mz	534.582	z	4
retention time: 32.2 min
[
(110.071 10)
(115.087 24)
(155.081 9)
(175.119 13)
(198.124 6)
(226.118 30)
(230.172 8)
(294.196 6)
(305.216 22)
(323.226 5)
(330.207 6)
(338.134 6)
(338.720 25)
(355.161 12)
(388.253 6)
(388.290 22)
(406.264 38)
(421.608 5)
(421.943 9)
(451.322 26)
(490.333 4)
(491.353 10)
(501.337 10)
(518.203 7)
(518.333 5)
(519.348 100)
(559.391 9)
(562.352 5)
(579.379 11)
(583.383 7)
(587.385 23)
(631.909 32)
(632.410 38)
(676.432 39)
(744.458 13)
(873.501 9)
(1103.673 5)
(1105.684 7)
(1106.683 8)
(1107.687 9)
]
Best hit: [TMTpro]-TLPQEPGK[TMTpro]PQK[TMTpro] (almost certain)
Intensity explained: 75%
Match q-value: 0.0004
Protein's organism: Homo sapiens
Precursor neutral mass: 2134.299 Da
Residues whose order the peaks leave open: P3-Q4, G7-K8
Peak labels:
519.348 → b2
676.432 → y3
406.264 → b1
632.410 → y6(2+) iso1
631.909 → y6(2+)
226.118 → int(PQ)
451.322 → y1
338.720 → y3(2+)
587.385 → int(PGK[TMTpro])
305.216 → tag ion
744.458 → b4
355.161 → int(PQE)
579.379 → y2
501.337 → b2-18
491.353 → a2
155.081 → int(PG)
873.501 → b5
583.383 → y5(2+)
198.124 → int(PQ-28)
330.207 → y3-17(2+)
562.352 → y2-17
421.608 → y6(3+)
490.333 → int(GK[TMTpro])

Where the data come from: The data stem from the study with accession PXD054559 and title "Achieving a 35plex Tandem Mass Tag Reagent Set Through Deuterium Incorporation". Source organism: Homo sapiens. Experimental condition: material: cells. Peptides were produced with trypsin as the protease. Fragmented using HCD.